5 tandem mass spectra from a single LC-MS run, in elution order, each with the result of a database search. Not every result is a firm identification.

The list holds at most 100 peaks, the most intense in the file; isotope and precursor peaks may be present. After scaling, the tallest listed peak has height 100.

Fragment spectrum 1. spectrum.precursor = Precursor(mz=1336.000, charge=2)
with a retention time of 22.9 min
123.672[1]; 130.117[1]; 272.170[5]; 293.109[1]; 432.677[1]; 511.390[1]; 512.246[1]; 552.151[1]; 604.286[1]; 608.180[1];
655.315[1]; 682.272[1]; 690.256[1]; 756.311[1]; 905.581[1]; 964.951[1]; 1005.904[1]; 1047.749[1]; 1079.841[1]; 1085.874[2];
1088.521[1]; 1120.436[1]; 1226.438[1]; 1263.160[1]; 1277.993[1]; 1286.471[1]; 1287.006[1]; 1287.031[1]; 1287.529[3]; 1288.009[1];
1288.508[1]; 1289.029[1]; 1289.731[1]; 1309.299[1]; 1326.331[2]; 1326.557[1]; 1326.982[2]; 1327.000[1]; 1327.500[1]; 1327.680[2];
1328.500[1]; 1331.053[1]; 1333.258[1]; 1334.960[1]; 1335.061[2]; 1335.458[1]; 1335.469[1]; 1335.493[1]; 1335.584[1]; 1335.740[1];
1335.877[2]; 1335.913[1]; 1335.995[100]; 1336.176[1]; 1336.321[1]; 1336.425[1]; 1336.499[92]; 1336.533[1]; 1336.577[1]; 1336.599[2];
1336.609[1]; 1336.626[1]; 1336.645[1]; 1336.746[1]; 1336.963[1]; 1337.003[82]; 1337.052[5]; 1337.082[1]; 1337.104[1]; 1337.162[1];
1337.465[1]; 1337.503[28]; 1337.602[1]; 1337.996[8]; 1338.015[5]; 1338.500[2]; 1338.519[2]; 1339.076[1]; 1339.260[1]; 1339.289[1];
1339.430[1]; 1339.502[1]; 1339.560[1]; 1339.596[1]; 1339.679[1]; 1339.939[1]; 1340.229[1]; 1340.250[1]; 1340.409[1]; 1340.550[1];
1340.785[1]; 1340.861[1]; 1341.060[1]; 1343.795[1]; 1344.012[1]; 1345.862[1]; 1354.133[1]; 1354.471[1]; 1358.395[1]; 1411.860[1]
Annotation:
272.170 y2
682.272 b5
1226.438 b9
1339.560 b11-98
1287.006 p-98^2+
1327.000 p-18^2+
1335.995 p^2+
1327.500 p-18^2+ iso1
Top candidate: RVS(ph)VC(cam)AETY(ph)NPDEEEEDTDPR - 50%

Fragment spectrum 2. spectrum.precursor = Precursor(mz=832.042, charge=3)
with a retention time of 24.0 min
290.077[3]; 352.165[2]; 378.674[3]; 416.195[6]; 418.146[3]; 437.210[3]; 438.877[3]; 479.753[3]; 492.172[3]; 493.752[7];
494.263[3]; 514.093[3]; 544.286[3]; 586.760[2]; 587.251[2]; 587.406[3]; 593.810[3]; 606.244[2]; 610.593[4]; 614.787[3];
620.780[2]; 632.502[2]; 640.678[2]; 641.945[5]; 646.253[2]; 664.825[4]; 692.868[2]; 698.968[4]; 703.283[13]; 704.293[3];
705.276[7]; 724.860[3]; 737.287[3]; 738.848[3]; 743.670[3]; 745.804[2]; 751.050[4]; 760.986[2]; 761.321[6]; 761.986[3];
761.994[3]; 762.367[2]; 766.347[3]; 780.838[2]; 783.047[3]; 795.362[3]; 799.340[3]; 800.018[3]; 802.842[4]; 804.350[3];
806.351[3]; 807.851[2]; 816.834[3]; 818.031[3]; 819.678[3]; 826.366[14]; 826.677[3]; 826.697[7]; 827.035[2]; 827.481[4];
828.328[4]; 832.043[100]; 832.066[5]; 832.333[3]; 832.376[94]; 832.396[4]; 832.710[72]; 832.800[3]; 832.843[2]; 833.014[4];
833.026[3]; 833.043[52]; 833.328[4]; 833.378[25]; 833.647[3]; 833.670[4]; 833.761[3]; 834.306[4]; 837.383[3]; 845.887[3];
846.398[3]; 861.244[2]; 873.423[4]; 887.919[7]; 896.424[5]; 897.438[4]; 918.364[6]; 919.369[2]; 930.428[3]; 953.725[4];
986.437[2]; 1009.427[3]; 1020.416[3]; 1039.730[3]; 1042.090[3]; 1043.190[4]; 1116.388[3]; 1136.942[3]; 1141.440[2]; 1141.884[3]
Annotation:
418.146 y2
646.253 y4
703.283 y5
918.364 y7
705.276 y11^2+
761.321 y19^3+
873.423 b8
437.210 b8^2+
493.752 b9^2+
593.810 b11^2+
845.887 b15^2+
896.424 b16^2+
745.804 y12-18^2+
802.842 y13-17^2+
664.825 b12-18^2+
837.383 b15-17^2+
887.919 b16-17^2+
826.366 p-17^3+
492.172 int(TC(cam)ET)
704.293 y5 iso1
826.697 p-17^3+ iso1
827.035 p-17^3+ iso2
919.369 y7 iso1
Top candidate: VLHEAEGHIVTC(cam)ETNTGEVY(ph)R - 99%
Mods: carbamidomethylation on C12 and phosphorylation on Y20 | Intensity explained: 17% | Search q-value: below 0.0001 | Source protein: Small nuclear ribonucleoprotein Sm D3 (SNRPD3, P62318)

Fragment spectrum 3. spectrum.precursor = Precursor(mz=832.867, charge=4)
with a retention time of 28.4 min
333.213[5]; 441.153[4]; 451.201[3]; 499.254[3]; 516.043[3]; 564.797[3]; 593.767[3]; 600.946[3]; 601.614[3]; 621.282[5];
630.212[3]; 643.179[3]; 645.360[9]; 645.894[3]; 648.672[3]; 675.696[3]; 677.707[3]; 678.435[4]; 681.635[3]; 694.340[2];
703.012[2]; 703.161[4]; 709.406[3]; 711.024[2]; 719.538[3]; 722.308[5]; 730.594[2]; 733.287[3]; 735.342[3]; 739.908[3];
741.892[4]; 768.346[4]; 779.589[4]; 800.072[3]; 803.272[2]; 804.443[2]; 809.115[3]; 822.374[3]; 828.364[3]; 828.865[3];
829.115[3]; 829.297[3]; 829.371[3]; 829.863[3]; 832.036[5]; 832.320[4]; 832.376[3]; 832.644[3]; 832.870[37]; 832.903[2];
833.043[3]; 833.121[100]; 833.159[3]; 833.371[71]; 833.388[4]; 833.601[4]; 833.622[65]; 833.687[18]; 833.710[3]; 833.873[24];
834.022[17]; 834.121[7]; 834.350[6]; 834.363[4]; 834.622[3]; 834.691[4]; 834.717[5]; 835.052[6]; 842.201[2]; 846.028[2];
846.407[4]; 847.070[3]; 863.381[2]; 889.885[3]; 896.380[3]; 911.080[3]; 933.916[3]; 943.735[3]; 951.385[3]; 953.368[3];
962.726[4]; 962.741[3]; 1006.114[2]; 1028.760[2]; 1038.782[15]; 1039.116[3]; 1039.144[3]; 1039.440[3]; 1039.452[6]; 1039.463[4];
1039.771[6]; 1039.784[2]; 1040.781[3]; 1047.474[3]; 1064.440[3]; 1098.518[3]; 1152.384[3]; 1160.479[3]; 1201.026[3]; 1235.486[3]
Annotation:
333.213 y3
645.360 y6
1039.463 y19^2+
896.380 y24^3+
943.735 y26^3+
962.741 y27^3+
1038.782 y29^3+
828.364 p-18^4+
832.870 p^4+
833.121 p^4+ iso1
833.371 p^4+ iso2
833.622 p^4+ iso3
1039.116 y29^3+ iso1
1039.452 y29^3+ iso2
1039.784 y29^3+ iso3
Top candidate: TIDLGAAAHY(ph)TGDKASPDQNASTHT(ph)PQSSVK - 20% or TIDLGAAAHYTGDKAS(ph)PDQNASTHT(ph)PQSSVK - 15% or TIDLGAAAHY(ph)TGDKASPDQNAS(ph)THTPQSSVK - 10% or TIDLGAAAHY(ph)TGDKAS(ph)PDQNASTHTPQSSVK - 5%
These differ only in where the modification sits.

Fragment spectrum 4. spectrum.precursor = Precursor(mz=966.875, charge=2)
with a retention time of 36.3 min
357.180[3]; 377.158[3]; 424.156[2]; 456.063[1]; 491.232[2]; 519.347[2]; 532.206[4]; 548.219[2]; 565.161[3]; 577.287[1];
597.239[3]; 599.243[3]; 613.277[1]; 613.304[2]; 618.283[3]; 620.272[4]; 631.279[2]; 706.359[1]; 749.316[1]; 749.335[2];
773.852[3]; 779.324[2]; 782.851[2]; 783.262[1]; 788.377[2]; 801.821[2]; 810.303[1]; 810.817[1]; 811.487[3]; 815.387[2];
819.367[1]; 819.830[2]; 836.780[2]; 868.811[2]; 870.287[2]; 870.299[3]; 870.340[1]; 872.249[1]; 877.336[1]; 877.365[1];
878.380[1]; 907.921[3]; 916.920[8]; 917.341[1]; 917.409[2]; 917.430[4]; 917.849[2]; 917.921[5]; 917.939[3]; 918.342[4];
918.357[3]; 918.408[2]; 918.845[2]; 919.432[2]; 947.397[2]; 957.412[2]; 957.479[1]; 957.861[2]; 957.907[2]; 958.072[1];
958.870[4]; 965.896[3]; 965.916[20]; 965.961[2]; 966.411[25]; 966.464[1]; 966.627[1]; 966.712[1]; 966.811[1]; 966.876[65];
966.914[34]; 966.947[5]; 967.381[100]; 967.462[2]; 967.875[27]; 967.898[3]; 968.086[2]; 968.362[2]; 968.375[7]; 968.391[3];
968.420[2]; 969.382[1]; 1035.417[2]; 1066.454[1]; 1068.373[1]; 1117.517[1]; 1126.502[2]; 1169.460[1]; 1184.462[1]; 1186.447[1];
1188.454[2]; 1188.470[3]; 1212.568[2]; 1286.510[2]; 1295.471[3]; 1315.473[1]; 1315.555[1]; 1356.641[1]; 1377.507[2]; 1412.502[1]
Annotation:
870.287 y6
868.811 y12^2+
917.341 y13^2+
491.232 b4
620.272 b5
749.316 b6
877.365 b7
1295.471 y9-18
819.830 y12-98^2+
957.861 p-18^2+
966.876 p^2+
917.849 y13^2+ iso1
967.381 p^2+ iso1
967.875 p^2+ iso2
Top candidate: VPMYEEQWS(ph)YYDDK - 35% or VPMYEEQWSYY(ph)DDK - 30% or VPMYEEQWSY(ph)YDDK - 25%
These differ only in where the modification sits.
Source protein: Tight junction protein 1 (TJP1, Q07157)

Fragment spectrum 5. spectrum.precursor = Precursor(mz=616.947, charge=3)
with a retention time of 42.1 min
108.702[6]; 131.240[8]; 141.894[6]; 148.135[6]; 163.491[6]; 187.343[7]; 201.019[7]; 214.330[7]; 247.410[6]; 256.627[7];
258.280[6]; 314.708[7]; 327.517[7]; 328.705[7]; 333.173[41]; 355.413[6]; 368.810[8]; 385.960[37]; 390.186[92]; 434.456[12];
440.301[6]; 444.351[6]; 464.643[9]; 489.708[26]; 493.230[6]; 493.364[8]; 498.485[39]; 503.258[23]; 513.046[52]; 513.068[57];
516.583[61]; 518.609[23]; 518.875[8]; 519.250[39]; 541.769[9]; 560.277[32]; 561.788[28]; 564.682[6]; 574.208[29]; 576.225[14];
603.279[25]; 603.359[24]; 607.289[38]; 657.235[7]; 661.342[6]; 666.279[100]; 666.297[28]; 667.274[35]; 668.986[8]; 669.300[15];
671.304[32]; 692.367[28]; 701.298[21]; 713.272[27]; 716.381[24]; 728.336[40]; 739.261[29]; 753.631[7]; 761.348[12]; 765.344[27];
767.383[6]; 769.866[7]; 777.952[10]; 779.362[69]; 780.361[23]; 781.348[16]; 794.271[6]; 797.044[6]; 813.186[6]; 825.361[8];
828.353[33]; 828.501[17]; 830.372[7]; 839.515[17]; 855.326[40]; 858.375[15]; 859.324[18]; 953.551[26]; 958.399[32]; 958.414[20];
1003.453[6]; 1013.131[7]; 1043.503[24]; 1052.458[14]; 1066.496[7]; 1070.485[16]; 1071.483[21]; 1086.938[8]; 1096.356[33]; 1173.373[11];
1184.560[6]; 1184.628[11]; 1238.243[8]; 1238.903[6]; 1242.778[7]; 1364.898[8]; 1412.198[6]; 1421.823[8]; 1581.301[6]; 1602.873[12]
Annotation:
666.279 y6
779.362 y7
390.186 y7^2+
828.353 b7
1070.485 b9
761.348 y7-18
503.258 int(ELLM(ox))
780.361 y7 iso1
1071.483 b9 iso1
Top candidate: VGEVTY(ph)VELLM(ox)DAEGK - 80% or VGEVT(ph)YVELLM(ox)DAEGK - 10%
These differ only in where the modification sits.
Source protein: Heterogeneous nuclear ribonucleoprotein M (HNRNPM, P52272)

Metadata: Material from Homo sapiens was analysed. Experimental condition: strain: HEK293T; material: cell lysate; extract: TiO2 phosphopeptide enrichment. The proteins were cleaved with trypsin.